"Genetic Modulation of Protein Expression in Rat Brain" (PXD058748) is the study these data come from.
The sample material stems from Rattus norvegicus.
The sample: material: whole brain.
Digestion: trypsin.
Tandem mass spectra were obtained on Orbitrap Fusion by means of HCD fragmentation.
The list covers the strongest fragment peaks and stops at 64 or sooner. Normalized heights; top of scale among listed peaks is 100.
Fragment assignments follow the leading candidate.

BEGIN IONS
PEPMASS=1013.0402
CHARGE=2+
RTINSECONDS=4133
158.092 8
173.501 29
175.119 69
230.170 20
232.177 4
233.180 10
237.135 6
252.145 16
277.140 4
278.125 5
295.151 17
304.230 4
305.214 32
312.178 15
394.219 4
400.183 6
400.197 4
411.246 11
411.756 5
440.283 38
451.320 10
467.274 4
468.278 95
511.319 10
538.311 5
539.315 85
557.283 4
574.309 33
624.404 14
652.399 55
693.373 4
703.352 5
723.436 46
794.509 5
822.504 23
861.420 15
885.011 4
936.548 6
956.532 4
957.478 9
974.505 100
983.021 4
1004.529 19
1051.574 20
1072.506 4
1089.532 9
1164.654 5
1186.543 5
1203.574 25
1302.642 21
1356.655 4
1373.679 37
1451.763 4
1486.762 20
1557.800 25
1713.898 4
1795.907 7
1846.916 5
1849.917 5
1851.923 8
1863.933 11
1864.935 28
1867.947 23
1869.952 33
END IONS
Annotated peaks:
| m/z | ion |
|---|---|
| 158.092 | y1-NH3 |
| 175.119 | y1 |
| 237.135 | internal VH |
| 295.151 | y2-NH3 |
| 305.214 | cleaved tag |
| 312.178 | y2 |
| 394.219 | y3-NH3 |
| 400.183 | internal AVND |
| 400.197 | internal YVH |
| 411.246 | y3 |
| 440.283 | a1 |
| 468.278 | b1 |
| 511.319 | a2 |
| 539.315 | b2 |
| 557.283 | y4-NH3 |
| 574.309 | y4 |
| 624.404 | a3 |
| 652.399 | b3 |
| 703.352 | y5 |
| 723.436 | b4 |
| 794.509 | a5 |
| 822.504 | b5 |
| 861.420 | y7 |
| 936.548 | b6 |
| 957.478 | y8-NH3 |
| 974.505 | y8 |
| 1004.529 | prec-NH3++ |
| 1051.574 | b7 |
| 1072.506 | y9-NH3 |
| 1089.532 | y9 |
| 1164.654 | b8 |
| 1186.543 | y10-NH3 |
| 1203.574 | y10 |
| 1302.642 | y11 |
| 1356.655 | y12-NH3 |
| 1373.679 | y12 |
| 1451.763 | b11 |
| 1486.762 | y13 |
| 1557.800 | y14 |
| 1713.898 | b13 |
Shortlist: {"(+304.21)-YAIAVNDLGTEYVHR": 0.99}
Modifications: a TMTpro tag on the N-terminus
Explained intensity: 79%
Bonds covered: 13 of 14
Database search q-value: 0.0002
Source protein: Glutaminase kidney isoform, mitochondrial (Gls, P13264)
Stretches of unproven order: G9-T10